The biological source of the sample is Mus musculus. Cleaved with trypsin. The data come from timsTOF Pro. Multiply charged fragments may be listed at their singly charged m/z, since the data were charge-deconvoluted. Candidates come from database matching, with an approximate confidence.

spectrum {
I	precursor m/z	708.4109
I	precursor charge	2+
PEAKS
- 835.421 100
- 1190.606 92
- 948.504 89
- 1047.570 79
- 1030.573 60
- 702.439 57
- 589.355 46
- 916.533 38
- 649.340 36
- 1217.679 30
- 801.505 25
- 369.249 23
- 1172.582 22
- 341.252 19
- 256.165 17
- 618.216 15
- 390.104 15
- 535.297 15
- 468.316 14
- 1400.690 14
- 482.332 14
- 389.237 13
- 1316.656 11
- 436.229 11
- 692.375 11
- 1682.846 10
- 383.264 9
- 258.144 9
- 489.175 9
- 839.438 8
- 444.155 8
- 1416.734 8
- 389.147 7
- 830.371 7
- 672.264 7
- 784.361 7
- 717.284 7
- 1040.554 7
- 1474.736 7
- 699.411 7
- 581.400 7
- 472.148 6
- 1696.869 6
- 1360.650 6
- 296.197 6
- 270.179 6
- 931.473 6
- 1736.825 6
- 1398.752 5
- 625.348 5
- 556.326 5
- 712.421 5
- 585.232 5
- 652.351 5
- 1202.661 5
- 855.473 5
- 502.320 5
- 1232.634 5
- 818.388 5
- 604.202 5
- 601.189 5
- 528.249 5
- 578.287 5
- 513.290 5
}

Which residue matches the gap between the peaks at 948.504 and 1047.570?
That is a gap of 99.066, so it matches valine (V) (residue mass 99.068).

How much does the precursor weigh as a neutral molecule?
The neutral mass is 1414.807 Da, from (m/z − 1.00728) × 2.

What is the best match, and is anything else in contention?
VVGIVLWNVFNR, confident

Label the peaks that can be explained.
256.165 b3, 270.179 internal VGI, 341.252 a4, 369.249 b4, 383.264 internal GIVL, 436.229 y3, 468.316 b5, 535.297 y4, 581.400 b6, 649.340 y5, 699.411 prec-H2O(2+), 818.388 y6-NH3, 835.421 y6, 931.473 y7-NH3, 948.504 y7, 1047.570 y8, 1217.679 y10